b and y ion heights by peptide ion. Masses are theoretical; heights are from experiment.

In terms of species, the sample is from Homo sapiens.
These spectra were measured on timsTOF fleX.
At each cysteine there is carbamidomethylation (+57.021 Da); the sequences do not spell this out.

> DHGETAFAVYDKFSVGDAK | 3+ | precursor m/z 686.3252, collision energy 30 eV
253.093 / 60 = b2 | 614.814 / 75 = y11 2+ | 723.367 / 37 = y7 | 723.867 / 100 = y13 2+ | 758.310 / 81 = b7 | 759.385 / 77 = y14 2+ | 809.909 / 90 = y15 2+ | 829.348 / 23 = b8 | 834.389 / 63 = b15 2+ | 902.941 / 51 = y17 2+ |
920.413 / 76 = b17 2+ | 928.416 / 11 = b9 | 966.489 / 70 = y9 | 1091.479 / 35 = b10 | 1129.552 / 50 = y10 | 1206.506 / 49 = b11

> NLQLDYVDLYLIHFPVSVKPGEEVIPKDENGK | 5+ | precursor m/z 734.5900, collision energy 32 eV
356.193 / 73 = b3 | 394.201 / 69 = y7 2+ | 447.220 / 31 = y4 | 469.277 / 25 = b4 | 562.247 / 41 = y5 | 564.798 / 48 = y10 2+ | 584.304 / 41 = b5 | 690.342 / 23 = y6 | 706.357 / 55 = y13 2+ | 747.367 / 10 = b6 |
770.404 / 65 = y14 2+ | 787.394 / 40 = y7 | 800.922 / 100 = b13 2+ | 846.436 / 10 = b7 | 863.455 / 76 = y16 2+ | 900.479 / 43 = y8 | 912.989 / 61 = y17 2+ | 961.463 / 32 = b8 | 961.515 / 51 = y18 2+ | 999.547 / 21 = y9 |
1035.049 / 50 = y19 2+ | 1074.547 / 20 = b9

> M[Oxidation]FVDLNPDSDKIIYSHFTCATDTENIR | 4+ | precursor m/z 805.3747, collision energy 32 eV
394.180 / 98 = b3 | 632.336 / 56 = y5 | 747.363 / 86 = y6 | 919.448 / 98 = y8 | 948.413 / 31 = b8 | 1035.010 / 100 = y17 2+ | 1242.079 / 51 = y21 2+

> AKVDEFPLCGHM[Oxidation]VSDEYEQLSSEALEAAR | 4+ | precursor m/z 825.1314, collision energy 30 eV
317.193 / 45 = y3 | 414.235 / 20 = b4 | 423.719 / 73 = y8 2+ | 446.236 / 36 = y4 | 467.235 / 48 = y9 2+ | 523.777 / 32 = y10 2+ | 559.320 / 33 = y5 | 587.807 / 53 = y11 2+ | 630.357 / 78 = y6 | 690.346 / 29 = b6 |
759.400 / 79 = y7 | 794.368 / 47 = b14 2+ | 846.432 / 100 = y8 | 851.882 / 36 = b15 2+ | 900.483 / 19 = b8 | 916.403 / 53 = b16 2+ | 933.464 / 79 = y9 | 997.935 / 80 = b17 2+ | 1046.548 / 39 = y10 | 1060.513 / 31 = b9 |
1062.456 / 53 = b18 2+ | 1119.503 / 41 = y20 2+ | 1126.485 / 55 = b19 2+ | 1174.606 / 34 = y11 | 1183.027 / 46 = b20 2+ | 1226.543 / 70 = b21 2+ | 1370.099 / 20 = b24 2+

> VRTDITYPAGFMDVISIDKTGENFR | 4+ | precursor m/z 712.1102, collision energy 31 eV
540.278 / 40 = y9 2+ | 585.336 / 41 = b5 | 622.294 / 16 = y5 | 640.336 / 55 = y11 2+ | 676.837 / 68 = b12 2+ | 686.383 / 100 = b6 | 689.870 / 58 = y12 2+ | 723.342 / 40 = y6 | 747.383 / 26 = y13 2+ | 812.904 / 29 = y14 2+ |
849.446 / 74 = b7 | 851.437 / 45 = y7 | 886.438 / 40 = y15 2+ | 914.949 / 95 = y16 2+ | 950.467 / 59 = y17 2+ | 966.464 / 40 = y8 | 998.993 / 47 = y18 2+ | 1079.548 / 47 = y9 | 1080.525 / 65 = y19 2+ | 1166.580 / 34 = y10 |
1279.664 / 21 = y11

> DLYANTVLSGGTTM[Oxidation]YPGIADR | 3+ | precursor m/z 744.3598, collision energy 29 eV
229.118 / 3 = b2 | 290.146 / 7 = y2 | 314.674 / 31 = y6 2+ | 361.183 / 21 = y3 | 392.182 / 12 = b3 | 396.206 / 15 = y7 2+ | 463.219 / 16 = b4 | 469.724 / 25 = y8 2+ | 474.267 / 6 = y4 | 520.247 / 16 = y9 2+ |
531.289 / 7 = y5 | 570.771 / 27 = y10 2+ | 577.262 / 12 = b5 | 599.282 / 6 = y11 2+ | 627.793 / 22 = y12 2+ | 628.341 / 100 = y6 | 671.309 / 30 = y13 2+ | 678.309 / 21 = b6 | 727.851 / 36 = y14 2+ | 777.378 / 39 = b7 |
777.385 / 30 = y15 2+ | 791.405 / 51 = y7 | 827.909 / 14 = y16 2+ | 884.930 / 8 = y17 2+ | 890.462 / 24 = b8 | 920.449 / 9 = y18 2+ | 938.440 / 15 = y8 | 977.494 / 15 = b9 | 1001.981 / 13 = y19 2+ | 1034.515 / 5 = b10 |
1039.488 / 15 = y9 | 1091.537 / 11 = b11 | 1140.535 / 3 = y10 | 1192.584 / 7 = b12 | 1197.557 / 5 = y11 | 1254.578 / 6 = y12 | 1341.610 / 3 = y13 | 1454.694 / 8 = y14 | 1603.731 / 1 = b15